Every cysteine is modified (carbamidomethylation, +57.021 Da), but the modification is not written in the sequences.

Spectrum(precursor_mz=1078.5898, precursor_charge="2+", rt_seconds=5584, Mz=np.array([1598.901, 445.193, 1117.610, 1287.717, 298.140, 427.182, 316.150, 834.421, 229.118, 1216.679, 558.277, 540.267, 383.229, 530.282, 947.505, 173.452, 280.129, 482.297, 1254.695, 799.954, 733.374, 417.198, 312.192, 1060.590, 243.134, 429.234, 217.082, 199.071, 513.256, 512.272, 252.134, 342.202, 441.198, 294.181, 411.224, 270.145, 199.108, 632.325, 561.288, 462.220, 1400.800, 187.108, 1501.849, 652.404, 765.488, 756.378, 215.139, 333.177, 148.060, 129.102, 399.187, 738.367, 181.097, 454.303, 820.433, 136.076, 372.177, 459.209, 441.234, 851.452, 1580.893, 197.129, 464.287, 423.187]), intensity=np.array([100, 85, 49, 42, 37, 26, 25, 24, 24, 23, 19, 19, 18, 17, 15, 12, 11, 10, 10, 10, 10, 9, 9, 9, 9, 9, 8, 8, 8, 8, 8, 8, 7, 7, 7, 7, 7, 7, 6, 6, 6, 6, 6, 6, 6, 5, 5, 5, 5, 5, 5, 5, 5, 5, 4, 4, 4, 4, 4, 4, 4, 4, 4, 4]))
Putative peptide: ESVEIPTIAVGLITTAVEGEK, confident
Modified residues: none
Calculated mass: 2155.1624 Da
Mass error: +1.2 ppm
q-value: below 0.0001
Protein: NADPH dehydrogenase (namA, A0AA86DXK0)
Residues: 278-298
Order taken from the database: E1-S2, G19-K21
Interpreted peaks: 129.10 [y1-H2O], 181.10 [int PT-H2O], 187.11 [int SV], 197.13 [int TI-H2O], 199.07 [b2-H2O], 199.11 [int PT], 215.14 [int TI], 217.08 [b2], 229.12 [int VE], 243.13 [int EI], 294.18 [int IPT-H2O], 298.14 [b3-H2O], 312.19 [int IPT], 316.15 [b3], 333.18 [y3], 342.20 [int VEI], 383.23 [int PTIA], 417.20 [a4], 427.18 [b4-H2O], 429.23 [int SVEI], 441.23 [int EIPT], 445.19 [b4], 462.22 [y4], 482.30 [int PTIAV], 530.28 [a5], 540.27 [b5-H2O], 558.28 [b5], 561.29 [y5], 632.33 [y6], 733.37 [y7], 738.37 [b7-H2O], 756.38 [b7], 799.95 [y16++], 834.42 [y8], 851.45 [b8-H2O], 947.51 [y9], 1060.59 [y10], 1117.61 [y11], 1216.68 [y12], 1287.72 [y13], 1400.80 [y14], 1501.85 [y15], 1580.89 [y16-H2O], 1598.90 [y16]

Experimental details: The study's record names Sulfurospirillum multivorans and Sulfurospirillum cavolei NBRC 109482. Protease for the digest: trypsin. Instrument: Orbitrap Fusion (fragmentation by HCD).